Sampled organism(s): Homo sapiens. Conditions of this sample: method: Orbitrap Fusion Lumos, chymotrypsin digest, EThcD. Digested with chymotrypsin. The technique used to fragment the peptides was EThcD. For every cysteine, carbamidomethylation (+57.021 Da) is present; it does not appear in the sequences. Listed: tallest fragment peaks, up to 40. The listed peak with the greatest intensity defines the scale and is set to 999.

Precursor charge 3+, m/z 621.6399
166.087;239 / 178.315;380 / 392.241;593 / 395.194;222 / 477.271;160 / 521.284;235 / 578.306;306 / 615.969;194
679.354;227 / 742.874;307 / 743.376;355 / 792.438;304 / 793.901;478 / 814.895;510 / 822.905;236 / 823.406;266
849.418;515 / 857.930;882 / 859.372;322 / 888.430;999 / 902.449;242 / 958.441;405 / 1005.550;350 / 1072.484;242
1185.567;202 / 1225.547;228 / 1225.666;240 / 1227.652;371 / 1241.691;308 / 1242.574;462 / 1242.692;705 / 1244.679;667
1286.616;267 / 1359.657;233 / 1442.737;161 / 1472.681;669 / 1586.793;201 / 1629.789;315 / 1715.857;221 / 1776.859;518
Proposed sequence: AFREGTINVHDVETQF (prob. 0.99)
Formula: C82H123N23O27
Matched intensity: 70%
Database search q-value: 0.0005
Measured neutral mass: 1861.898 Da
Order not shown by the fragments: H10-E13
Assigned peaks:
166.087;239 y1 / 178.315;380 n/a / 392.241;593 c3 / 395.194;222 y3 / 477.271;160 n/a / 521.284;235 c4 / 578.306;306 c5 / 615.969;194 prec-17^3
679.354;227 c6 / 742.874;307 n/a / 743.376;355 c13^2 / 792.438;304 c7 / 793.901;478 c14^2 / 814.895;510 z14^2 / 822.905;236 y14^2 / 823.406;266 y14^2 13C
849.418;515 b15^2 / 857.930;882 c15^2 / 859.372;322 z7 / 888.430;999 z15^2 / 902.449;242 n/a / 958.441;405 z8 / 1005.550;350 c9 / 1072.484;242 z9
1185.567;202 z10 / 1225.547;228 n/a / 1225.666;240 n/a / 1227.652;371 n/a / 1241.691;308 n/a / 1242.574;462 n/a / 1242.692;705 n/a / 1244.679;667 n/a
1286.616;267 z11 / 1359.657;233 y12 / 1442.737;161 n/a / 1472.681;669 z13 / 1586.793;201 c14 / 1629.789;315 z14+1 / 1715.857;221 n/a / 1776.859;518 z15+1